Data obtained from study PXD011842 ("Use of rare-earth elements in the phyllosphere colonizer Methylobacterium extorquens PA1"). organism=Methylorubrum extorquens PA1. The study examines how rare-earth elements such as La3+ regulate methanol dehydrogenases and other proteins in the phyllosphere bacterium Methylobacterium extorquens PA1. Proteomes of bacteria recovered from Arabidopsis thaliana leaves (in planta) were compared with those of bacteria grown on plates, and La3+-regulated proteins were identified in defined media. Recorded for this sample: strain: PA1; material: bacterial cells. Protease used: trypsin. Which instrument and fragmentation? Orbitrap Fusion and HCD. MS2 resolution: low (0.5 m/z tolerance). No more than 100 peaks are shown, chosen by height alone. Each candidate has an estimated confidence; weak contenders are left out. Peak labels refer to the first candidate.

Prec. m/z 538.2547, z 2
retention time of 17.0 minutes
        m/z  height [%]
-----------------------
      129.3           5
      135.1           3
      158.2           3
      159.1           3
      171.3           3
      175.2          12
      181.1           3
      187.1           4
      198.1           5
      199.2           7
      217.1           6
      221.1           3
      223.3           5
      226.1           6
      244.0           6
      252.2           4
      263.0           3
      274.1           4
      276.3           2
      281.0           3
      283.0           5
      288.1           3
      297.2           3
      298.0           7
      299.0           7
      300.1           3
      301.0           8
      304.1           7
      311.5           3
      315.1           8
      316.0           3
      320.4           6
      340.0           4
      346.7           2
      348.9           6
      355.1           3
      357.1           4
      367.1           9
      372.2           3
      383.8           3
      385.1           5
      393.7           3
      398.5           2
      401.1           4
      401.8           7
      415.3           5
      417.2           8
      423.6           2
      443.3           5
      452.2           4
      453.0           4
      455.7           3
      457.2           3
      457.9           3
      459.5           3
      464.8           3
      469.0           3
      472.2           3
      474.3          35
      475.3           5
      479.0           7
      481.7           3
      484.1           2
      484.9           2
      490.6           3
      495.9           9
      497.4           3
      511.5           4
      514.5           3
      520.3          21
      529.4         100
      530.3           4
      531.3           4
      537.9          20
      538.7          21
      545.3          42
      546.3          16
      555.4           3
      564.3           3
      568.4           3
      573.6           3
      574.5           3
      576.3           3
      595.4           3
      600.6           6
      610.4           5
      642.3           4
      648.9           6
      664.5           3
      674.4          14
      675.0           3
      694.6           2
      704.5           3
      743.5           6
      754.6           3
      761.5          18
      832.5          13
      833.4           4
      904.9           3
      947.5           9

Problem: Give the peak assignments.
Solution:
y1: 175.2
b2-H2O: 226.1
b3-H2O: 297.2
y2: 304.1
b3: 315.1
b4-NH3: 385.1
y3: 417.2
y4: 474.3
y4 isotope: 475.3
parent-H2O²⁺: 529.4
b5: 531.3
y5: 545.3
y5 isotope: 546.3
y6: 674.4
y7: 761.5
y8: 832.5
y8 isotope: 833.4
y9: 947.5

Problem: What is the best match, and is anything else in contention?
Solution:
1. QDASEAGIER (99%)

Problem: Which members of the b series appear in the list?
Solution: b3 and b5.

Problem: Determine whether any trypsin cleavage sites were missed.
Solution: None present.

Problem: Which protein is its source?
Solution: Methylthioribose-1-phosphate isomerase (mtnA, B7KZ66), residues 72 to 81.

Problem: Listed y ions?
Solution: y1, y2, y3, y4, y5, y6, y7, y8 and y9.